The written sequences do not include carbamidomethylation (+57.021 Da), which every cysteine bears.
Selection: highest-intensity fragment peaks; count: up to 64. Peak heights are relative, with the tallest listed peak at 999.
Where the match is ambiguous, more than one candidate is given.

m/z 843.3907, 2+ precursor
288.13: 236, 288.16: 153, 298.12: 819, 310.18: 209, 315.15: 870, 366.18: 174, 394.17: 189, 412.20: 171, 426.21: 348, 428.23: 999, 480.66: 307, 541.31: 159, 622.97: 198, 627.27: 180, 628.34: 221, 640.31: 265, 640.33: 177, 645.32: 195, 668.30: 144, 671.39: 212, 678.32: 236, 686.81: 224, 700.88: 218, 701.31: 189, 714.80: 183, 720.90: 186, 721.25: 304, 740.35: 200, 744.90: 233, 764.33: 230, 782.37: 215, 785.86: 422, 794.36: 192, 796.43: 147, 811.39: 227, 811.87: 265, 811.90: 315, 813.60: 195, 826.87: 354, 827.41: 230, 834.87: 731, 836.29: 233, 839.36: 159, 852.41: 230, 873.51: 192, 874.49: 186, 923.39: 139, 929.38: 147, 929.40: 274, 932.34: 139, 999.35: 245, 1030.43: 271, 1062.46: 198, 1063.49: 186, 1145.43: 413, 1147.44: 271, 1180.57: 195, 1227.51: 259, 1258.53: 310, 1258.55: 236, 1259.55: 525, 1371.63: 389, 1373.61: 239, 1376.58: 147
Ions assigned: 310.18 y2 +YK, 668.30 y5 +GWD, 929.38 y7 +M(ox)N, 1030.43 y8 +T, 1258.53 y10 +LD, 1371.63 y11 +I, 315.15 b2 +WQ, 428.23 b3 +I, 541.31 b4 +L, 1376.58 b11, 764.33 y6-18, 298.12 b2-17, 740.35 b6-17, 811.39 prec-64^2, 834.87 prec-17^2, 811.90 prec-64^2 13C
First choice: WQILDTM(ox)NGWDYK, high, 99%
PTMs: oxidation on M7 | Molecular formula: C77H108N18O23S | Error: +6.7 ppm | Backbone bonds with an ion: 7 of 12 | Neutral mass: 1684.767 Da | Residues whose order the peaks leave open: W1-Q2, M7-N8, G9-D11, Y12-K13

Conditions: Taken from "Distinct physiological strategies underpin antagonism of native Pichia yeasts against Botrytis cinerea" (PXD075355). Organisms in this study: Pichia kudriavzevii and Pichia kluyveri. Experimental condition: material: cells from culture; treatment: mono-culture. Cleavage enzyme: trypsin. The peptides were measured on timsTOF Pro.